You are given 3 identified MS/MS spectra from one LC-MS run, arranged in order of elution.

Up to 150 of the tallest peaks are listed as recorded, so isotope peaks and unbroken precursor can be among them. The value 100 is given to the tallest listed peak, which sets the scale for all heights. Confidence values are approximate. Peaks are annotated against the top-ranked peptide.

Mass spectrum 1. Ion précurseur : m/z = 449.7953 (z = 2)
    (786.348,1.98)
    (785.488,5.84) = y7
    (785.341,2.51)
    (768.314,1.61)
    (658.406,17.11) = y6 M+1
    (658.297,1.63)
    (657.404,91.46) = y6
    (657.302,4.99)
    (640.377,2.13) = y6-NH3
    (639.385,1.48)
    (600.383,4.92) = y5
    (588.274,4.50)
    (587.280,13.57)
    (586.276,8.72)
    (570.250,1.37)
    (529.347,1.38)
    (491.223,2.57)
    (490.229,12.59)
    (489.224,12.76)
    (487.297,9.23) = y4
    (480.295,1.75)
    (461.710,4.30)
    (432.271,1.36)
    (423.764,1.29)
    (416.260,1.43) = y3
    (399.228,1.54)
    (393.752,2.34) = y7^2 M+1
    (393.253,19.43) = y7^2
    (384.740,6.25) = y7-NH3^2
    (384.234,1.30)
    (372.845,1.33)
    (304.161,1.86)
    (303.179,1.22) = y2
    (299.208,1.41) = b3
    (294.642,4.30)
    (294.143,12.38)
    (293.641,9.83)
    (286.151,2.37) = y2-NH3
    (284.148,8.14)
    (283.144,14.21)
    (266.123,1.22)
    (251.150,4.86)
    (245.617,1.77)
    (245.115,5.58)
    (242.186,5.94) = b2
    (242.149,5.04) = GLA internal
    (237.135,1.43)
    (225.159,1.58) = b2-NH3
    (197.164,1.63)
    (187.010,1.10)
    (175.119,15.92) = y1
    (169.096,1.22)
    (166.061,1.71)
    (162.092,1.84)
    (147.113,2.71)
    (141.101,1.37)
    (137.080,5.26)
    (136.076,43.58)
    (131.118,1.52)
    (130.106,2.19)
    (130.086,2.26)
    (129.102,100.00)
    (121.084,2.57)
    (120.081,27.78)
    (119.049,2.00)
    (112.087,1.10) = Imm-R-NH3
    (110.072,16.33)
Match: LKGLALQR
ID confidence: 0.99
Calculated monoisotopic mass: 897.5760 Da
Cleavages seen: 7 of 7
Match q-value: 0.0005
Taxon: Homo sapiens

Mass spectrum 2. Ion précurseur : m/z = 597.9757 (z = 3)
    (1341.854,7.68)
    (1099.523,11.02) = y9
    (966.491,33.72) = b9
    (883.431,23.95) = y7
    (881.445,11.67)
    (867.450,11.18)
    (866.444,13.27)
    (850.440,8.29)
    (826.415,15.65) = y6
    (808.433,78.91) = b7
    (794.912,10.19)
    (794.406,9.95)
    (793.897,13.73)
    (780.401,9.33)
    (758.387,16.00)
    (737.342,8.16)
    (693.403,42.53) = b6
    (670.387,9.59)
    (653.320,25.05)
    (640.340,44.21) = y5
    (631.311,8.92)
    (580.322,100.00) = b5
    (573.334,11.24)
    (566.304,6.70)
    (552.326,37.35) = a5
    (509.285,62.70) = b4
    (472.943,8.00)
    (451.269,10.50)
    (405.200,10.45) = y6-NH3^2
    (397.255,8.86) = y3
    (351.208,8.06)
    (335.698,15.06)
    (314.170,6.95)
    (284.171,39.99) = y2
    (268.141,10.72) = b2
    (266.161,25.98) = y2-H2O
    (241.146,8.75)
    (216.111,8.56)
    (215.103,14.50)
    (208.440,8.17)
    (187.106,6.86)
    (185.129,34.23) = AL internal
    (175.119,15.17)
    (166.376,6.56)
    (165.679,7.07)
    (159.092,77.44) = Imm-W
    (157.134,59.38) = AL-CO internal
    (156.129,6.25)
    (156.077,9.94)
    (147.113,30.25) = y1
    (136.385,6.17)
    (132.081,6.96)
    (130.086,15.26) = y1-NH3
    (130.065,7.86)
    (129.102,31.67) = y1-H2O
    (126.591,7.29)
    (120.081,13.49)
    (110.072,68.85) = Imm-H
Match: (pyro)-QRLQALDTGWNELHK
ID confidence: 0.99
Calculated monoisotopic mass: 1790.9064 Da
Cleavages seen: 11 of 14
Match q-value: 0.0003
Taxon: Homo sapiens

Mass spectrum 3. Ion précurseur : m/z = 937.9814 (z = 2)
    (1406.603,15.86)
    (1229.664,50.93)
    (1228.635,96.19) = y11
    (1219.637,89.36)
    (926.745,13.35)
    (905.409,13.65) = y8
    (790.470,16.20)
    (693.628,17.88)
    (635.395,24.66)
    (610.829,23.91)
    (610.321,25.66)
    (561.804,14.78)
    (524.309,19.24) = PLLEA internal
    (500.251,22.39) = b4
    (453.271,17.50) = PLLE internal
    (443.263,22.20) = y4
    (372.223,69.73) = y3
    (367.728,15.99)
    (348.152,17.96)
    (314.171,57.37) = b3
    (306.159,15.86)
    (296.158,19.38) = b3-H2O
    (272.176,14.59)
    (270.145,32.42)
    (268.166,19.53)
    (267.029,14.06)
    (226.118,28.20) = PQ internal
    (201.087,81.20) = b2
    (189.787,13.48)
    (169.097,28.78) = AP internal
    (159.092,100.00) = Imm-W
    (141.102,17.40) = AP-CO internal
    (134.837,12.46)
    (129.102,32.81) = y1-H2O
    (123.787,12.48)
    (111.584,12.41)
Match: EALWFPLLEAMMAPQK
ID confidence: 0.90
Calculated monoisotopic mass: 1873.9470 Da
Cleavages seen: 7 of 15
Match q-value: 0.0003
Taxon: Homo sapiens

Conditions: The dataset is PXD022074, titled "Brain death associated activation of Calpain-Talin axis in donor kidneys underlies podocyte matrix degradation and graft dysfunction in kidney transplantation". Source organism: Homo sapiens. Sample details: run type: fraction series; material: kidney cortex biopsy, pooled; fraction: gel slice 04. Proteins were digested with trypsin. MS/MS acquired on Q Exactive HF.